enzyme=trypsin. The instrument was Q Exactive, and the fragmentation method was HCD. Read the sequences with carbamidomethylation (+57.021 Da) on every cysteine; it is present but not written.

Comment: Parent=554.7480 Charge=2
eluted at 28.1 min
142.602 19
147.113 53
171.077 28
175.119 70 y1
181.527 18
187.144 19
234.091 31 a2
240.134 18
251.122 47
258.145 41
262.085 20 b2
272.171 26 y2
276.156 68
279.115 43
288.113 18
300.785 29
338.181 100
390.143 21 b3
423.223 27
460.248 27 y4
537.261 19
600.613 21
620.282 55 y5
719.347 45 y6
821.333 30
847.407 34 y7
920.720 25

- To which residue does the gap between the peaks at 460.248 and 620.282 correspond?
  The residue mass of cysteine (C) with carbamidomethylation is 160.031, which matches the gap of 160.034.

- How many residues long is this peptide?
  9 residues.

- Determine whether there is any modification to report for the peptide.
  Nope.

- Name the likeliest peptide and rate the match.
  CTQVCSTPR
Posterior probability: 0.99